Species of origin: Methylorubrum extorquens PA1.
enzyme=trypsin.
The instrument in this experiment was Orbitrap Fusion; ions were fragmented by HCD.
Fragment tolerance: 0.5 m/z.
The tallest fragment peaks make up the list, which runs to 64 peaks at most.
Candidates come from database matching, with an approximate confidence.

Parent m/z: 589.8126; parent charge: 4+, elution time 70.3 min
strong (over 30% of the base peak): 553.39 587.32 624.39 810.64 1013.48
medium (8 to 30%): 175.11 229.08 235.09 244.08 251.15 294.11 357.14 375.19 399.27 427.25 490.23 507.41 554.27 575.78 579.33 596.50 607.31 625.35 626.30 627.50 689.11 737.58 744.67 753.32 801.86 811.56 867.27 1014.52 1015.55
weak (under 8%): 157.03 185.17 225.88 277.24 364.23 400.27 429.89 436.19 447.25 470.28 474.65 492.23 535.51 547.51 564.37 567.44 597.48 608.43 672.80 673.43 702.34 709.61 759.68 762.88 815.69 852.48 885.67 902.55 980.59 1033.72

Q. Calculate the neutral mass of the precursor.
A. 2355.221 Da. Working: subtract the proton mass 1.00728 from the m/z, then multiply by 4.

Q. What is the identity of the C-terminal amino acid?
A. R (arginine).

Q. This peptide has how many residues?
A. 21 amino acid residues.

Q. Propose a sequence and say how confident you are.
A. RIEPGALDQLLHPTIDPDAER - 99%

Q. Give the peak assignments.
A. 175.11 -> y1 +R, 375.19 -> y3 +AE, 490.23 -> y4 +D, 587.32 -> y5 +P, 294.11 -> y5²⁺, 702.34 -> y6 +D, 1013.48 -> y9 +PTI, 507.41 -> y9²⁺, 575.78 -> y10²⁺ +H, 689.11 -> y12²⁺ +LL, 753.32 -> y13²⁺ +Q, 810.64 -> y14²⁺ +D, 867.27 -> y15²⁺ +L, 902.55 -> y16²⁺ +A, 399.27 -> b3 +RIE, 553.39 -> b5 +PG, 277.24 -> b5²⁺, 624.39 -> b6 +A, 737.58 -> b7 +L, 852.48 -> b8 +D, 980.59 -> b9 +Q, 547.51 -> b10²⁺ +L, 885.67 -> b16²⁺, 357.14 -> y3-H2O, 607.31 -> b6-NH3, 554.27 -> b5 iso1, 608.43 -> b6-NH3 iso1, 625.35 -> b6 iso1, 1014.52 -> y9 iso1

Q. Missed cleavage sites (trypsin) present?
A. 1 missed: after R1.

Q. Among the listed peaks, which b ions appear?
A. b3, b5, b6, b7, b8, b9, b10 and b16.